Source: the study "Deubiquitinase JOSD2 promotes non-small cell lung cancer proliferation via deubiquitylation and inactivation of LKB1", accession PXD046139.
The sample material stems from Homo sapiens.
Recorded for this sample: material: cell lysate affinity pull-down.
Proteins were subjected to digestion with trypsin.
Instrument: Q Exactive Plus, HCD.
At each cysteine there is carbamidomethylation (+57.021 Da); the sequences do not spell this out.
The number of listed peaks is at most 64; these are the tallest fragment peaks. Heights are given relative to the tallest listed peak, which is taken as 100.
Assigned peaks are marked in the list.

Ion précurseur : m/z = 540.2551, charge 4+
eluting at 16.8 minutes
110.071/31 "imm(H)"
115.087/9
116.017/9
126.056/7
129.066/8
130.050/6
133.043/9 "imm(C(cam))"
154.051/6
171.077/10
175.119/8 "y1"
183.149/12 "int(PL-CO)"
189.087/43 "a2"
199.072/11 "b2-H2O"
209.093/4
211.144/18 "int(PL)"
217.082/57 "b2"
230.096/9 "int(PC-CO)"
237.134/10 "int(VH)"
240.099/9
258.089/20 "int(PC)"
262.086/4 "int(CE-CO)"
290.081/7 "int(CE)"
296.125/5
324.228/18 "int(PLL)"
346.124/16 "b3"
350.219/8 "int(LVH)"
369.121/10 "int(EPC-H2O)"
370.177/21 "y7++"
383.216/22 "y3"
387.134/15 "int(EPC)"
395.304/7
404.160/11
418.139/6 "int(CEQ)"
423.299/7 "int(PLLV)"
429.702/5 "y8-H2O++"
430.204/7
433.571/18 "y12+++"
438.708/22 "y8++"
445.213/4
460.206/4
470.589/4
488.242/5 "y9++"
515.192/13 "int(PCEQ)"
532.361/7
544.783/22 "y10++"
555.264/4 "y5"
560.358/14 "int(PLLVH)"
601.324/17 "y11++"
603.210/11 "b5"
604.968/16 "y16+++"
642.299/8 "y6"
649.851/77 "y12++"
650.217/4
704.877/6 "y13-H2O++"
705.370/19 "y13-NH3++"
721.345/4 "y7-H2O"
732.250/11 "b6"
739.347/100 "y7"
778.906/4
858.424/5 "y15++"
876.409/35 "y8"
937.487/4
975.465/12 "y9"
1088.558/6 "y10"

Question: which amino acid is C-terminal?
R, that is, arginine.

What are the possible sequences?
SEEPCEQPLLVHPSGDHAR (prob. 0.99)

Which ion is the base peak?
Peak m/z 739.347 -> y7: the last 7 residues (PSGDHAR), charge 1+.

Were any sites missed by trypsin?
Missed cleavages: none.

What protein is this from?
Ubiquitin carboxyl-terminal hydrolase 42 (USP42, Q9H9J4), residues 863 to 881.

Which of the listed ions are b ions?
b2, b3, b5 and b6.